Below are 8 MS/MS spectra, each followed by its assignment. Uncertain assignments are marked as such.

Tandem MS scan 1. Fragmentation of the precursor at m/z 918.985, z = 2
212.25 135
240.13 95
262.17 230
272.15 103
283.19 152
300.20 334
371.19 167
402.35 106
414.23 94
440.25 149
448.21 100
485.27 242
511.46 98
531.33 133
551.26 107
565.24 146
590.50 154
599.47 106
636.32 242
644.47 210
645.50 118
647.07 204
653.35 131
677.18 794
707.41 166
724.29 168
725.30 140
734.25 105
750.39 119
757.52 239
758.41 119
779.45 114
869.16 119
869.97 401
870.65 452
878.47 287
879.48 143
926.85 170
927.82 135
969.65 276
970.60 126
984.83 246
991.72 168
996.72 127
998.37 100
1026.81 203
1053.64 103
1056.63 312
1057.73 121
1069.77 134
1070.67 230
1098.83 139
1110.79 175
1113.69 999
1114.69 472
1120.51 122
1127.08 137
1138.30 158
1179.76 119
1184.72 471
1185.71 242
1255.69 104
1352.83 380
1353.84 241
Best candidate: AC[+125.0477]ANPAAGSVILLENLR
Probability correct: 90%
Peaks accounted for:
272.15,a2
300.20,b2
371.19,b3
402.35,y3
485.27,b4
531.33,y4
565.24,b5-NH3
636.32,b6-NH3
644.47,y5
645.50,y5 13C
653.35,b6
677.18,y13++
707.41,b7-NH3
724.29,b7
734.25,y14++
757.52,y6
758.41,y6 13C
870.65,y7
969.65,y8
970.60,y8 13C
1056.63,y9
1057.73,y9 13C
1113.69,y10
1114.69,y10 13C
1184.72,y11
1185.71,y11 13C
1255.69,y12
1352.83,y13
1353.84,y13 13C

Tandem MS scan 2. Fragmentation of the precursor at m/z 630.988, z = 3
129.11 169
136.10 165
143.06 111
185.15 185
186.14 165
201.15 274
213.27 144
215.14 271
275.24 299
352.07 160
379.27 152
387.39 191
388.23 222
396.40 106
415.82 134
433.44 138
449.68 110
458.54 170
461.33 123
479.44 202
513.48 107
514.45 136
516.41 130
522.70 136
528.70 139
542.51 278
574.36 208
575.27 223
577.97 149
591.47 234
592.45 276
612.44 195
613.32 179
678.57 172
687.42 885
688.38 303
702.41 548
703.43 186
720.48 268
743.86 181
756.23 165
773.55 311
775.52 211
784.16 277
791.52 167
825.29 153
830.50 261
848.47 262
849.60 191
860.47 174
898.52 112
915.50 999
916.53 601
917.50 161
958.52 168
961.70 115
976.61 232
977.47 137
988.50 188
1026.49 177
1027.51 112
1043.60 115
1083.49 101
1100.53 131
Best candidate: EIVHIQAGQC[+125.0477]GNQIGAK
Probability correct: 45%
Close rivals: EIVHLQAGQC[+125.0477]GNQIGAK (confidence 45%)
These differ only by I and L, which have the same mass.
Peaks accounted for for the first candidate:
201.15,y2-NH3
215.14,a2
275.24,y3
388.23,y4
396.40,b7++
415.82,b8-H2O++
458.54,y8++
461.33,b4-H2O
516.41,y5
574.36,b5-H2O
592.45,b5
612.44,y6-H2O
687.42,y7
702.41,b6-H2O
720.48,b6
773.55,b7-H2O
775.52,y14++
791.52,b7
825.29,y15++
830.50,b8-H2O
848.47,b8
915.50,y8
916.53,y8 13C
976.61,b9
977.47,b9 13C
1026.49,y9-NH3
1027.51,y9-NH3 13C
1043.60,y9
1100.53,y10

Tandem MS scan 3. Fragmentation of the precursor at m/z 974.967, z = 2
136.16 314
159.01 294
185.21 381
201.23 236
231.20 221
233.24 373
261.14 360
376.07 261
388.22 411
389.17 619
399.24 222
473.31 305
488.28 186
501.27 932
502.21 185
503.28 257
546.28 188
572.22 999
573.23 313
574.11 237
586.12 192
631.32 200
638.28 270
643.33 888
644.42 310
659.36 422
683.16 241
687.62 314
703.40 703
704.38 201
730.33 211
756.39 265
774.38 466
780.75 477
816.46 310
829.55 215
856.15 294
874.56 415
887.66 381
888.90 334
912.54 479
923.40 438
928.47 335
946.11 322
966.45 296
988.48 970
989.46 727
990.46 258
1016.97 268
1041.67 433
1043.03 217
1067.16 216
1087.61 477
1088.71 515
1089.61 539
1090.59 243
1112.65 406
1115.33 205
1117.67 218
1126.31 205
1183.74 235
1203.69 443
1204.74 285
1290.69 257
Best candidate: AVC[+125.0477]M[+15.9949]LSNTTAIAEAWAR
Probability correct: 90%
Peaks accounted for:
159.01,imm W
399.24,b3
503.28,y4
546.28,b4
631.32,a5
659.36,b5
703.40,y6
704.38,y6 13C
816.46,y7
887.66,y8
988.48,y9
989.46,y9 13C
1089.61,y10
1090.59,y10 13C
1203.69,y11
1204.74,y11 13C
1290.69,y12

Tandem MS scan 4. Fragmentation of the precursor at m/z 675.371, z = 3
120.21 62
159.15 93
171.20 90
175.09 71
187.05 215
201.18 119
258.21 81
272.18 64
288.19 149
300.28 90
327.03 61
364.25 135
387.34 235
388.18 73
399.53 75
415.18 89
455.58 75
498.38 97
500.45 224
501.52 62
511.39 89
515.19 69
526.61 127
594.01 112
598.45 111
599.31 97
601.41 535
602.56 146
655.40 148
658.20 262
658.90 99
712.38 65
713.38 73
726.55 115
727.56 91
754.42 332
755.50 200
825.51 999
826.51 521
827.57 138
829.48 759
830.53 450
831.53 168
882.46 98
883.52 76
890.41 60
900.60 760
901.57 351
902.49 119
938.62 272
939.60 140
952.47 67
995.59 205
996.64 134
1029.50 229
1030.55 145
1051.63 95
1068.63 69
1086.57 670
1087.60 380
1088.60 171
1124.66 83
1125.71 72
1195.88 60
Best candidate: LIHFSGVALGEAC[+125.0477]TIVLR
Probability correct: 90%
Peaks accounted for:
120.21,imm F
175.09,y1
288.19,y2
364.25,b3
387.34,y3
388.18,y3 13C
415.18,y6++
498.38,b10++
500.45,y4
501.52,y4 13C
511.39,b4
515.19,y8++
598.45,b5 or b12++
601.41,y5
602.56,y5 13C
655.40,b6
712.38,b13++
754.42,b7
755.50,b7 13C
825.51,b8
826.51,b8 13C
829.48,y6
830.53,y6 13C
882.46,y7-H2O
890.41,y16-H2O++
900.60,y7
901.57,y7 13C
938.62,b9
939.60,b9 13C
995.59,b10
996.64,b10 13C
1029.50,y8
1030.55,y8 13C
1068.63,y9-H2O
1086.57,y9
1087.60,y9 13C
1124.66,b11
1125.71,b11 13C

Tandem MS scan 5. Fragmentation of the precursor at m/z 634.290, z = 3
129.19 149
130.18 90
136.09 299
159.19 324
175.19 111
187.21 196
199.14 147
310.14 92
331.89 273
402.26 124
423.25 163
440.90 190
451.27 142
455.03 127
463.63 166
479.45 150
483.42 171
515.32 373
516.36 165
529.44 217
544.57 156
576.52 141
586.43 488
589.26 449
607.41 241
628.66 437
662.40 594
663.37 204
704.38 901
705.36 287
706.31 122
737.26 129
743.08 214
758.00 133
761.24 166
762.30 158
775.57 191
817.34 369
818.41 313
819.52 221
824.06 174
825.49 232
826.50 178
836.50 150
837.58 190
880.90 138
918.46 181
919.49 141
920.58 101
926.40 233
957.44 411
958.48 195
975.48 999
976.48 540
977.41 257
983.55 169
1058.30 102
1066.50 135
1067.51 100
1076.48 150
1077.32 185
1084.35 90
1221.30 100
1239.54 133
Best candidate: KGTDIM[+15.9949]YTGTLDC[+125.0477]WR
Probability correct: 90%
Peaks accounted for:
136.09,imm Y
159.19,imm W
175.19,y1
331.89,b6++
402.26,b4
463.63,b8++
483.42,b9-H2O++
515.32,b5
516.36,b5 13C
589.26,y3
628.66,precursor-H2O+++
662.40,b6
663.37,b6 13C
704.38,y4
705.36,y4 13C
817.34,y5
825.49,b7
918.46,y6
926.40,b8
975.48,y7
976.48,y7 13C
983.55,b9
1066.50,b10-H2O
1067.51,b10-H2O 13C
1076.48,y8
1084.35,b10
1239.54,y9

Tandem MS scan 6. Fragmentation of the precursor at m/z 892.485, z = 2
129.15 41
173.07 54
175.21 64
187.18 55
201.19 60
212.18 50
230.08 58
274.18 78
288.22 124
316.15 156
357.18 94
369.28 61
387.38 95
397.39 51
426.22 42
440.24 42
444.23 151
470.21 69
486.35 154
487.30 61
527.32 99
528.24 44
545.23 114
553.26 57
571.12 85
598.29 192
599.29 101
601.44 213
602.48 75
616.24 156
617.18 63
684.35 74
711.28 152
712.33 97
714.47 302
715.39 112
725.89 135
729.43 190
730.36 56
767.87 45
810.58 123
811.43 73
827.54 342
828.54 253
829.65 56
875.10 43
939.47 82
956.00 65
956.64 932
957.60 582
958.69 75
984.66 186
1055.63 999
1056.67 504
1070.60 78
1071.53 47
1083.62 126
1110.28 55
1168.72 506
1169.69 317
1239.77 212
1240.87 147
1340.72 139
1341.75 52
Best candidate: SC[+125.0477]QTALVEILDVIVR
Probability correct: 90%
Peaks accounted for:
175.21,y1
274.18,y2
288.22,a2
316.15,b2
369.28,y3-H2O
387.38,y3
426.22,b3-H2O
444.23,b3
486.35,y4
487.30,y4 13C
527.32,b4-H2O
545.23,b4
598.29,b5-H2O
601.44,y5
602.48,y5 13C
616.24,b5
617.18,b5 13C
711.28,b6-H2O
714.47,y6
715.39,y6 13C
729.43,b6
730.36,b6 13C
827.54,y7
939.47,b8-H2O
956.64,y8
957.60,y8 13C
1055.63,y9
1056.67,y9 13C
1070.60,b9
1071.53,b9 13C
1168.72,y10
1169.69,y10 13C
1239.77,y11
1240.87,y11 13C
1340.72,y12
1341.75,y12 13C

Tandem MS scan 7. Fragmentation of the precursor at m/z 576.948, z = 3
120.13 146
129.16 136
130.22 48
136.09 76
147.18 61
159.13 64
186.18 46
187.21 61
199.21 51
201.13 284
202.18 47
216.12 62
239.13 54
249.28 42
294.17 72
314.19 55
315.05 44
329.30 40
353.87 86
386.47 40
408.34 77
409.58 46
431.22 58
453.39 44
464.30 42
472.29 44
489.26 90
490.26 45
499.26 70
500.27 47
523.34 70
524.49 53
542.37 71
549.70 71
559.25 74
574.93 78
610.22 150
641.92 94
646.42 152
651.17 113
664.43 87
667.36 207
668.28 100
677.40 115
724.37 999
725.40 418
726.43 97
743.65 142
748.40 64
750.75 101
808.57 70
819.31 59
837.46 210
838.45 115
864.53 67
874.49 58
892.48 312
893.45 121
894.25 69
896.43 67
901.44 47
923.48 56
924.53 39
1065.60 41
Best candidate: SKLTFSC[+125.0477]LGGSDNFK
Probability correct: 90%
Peaks accounted for:
120.13,imm F
129.16,y1-H2O
147.18,y1
199.21,b2-NH3
216.12,b2
294.17,y2
329.30,b3
353.87,y7-H2O++
408.34,y3
523.34,y4
610.22,y5
646.42,b6-H2O
664.43,b6
667.36,y6
668.28,y6 13C
724.37,y7
725.40,y7 13C
837.46,y8
838.45,y8 13C
874.49,b7-H2O
892.48,b7
893.45,b7 13C
1065.60,y9

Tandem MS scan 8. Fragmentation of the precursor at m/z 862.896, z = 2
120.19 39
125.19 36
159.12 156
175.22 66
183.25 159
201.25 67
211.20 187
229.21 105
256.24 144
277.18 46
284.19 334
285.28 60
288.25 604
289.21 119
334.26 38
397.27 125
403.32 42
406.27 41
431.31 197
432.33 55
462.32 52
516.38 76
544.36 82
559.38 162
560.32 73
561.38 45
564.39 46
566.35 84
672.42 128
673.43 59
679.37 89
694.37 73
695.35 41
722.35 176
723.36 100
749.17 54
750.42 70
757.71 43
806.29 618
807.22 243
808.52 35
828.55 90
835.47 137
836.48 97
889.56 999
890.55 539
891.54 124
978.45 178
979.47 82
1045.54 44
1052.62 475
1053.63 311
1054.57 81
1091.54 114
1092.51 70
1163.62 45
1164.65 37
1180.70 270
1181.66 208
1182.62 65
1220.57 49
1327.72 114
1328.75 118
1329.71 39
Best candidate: VEFEELC[+125.0477]ADLFER
Probability correct: 90%
Peaks accounted for:
120.19,imm F
175.22,y1
201.25,a2
211.20,b2-H2O
229.21,b2
564.39,y4
679.37,y5
749.17,y11++
750.42,y6
978.45,y7
979.47,y7 13C
1091.54,y8
1092.51,y8 13C
1220.57,y9

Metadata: Sampled organism(s): Homo sapiens. Anti-alpha-synuclein immunoprecipitation, on-bead reduction, iodoacetamide alkylation, SMART Digest trypsin at 70°C; nanoLC on 50 cm EasySpray column, 60 min gradient; Orbitrap Fusion Lumos or Q Exactive, HCD with ion trap MS2, label-free MaxQuant quantification. Peptides were generated by digestion with trypsin. Fragments were measured at unit resolution, so match them within 0.5 m/z.